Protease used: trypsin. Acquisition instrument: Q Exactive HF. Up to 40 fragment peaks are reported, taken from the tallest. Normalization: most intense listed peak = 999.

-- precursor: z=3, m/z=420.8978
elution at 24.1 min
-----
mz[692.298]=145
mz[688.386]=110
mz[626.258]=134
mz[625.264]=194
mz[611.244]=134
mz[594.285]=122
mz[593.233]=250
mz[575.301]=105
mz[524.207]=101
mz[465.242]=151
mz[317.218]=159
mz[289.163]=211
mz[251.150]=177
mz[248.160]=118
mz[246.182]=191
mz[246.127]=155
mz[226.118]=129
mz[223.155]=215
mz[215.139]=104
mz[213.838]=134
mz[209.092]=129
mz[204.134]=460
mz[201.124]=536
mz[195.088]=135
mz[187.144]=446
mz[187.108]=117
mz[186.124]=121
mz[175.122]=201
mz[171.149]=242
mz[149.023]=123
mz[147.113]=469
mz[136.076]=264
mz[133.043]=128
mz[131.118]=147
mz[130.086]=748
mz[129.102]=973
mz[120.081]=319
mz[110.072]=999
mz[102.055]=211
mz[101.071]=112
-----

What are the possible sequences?
1. TTNKQLEEIGK 0.99

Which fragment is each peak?
147.113 y1
204.134 y2
317.218 y3
575.301 y5
688.386 y6
129.102 y1-H2O
130.086 y1-NH3
186.124 y2-H2O
187.108 y2-NH3
101.071 imm(Q)
102.055 imm(E)

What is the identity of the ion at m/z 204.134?
m/z 204.134 is assigned as y2, that is, the last 2 residues (GK), charge 1+.

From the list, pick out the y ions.
y1, y2, y3, y5 and y6.

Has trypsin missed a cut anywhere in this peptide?
The count is 1, after K4.

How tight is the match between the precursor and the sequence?
Calculated m/z: 420.8980; error: -0.4 ppm.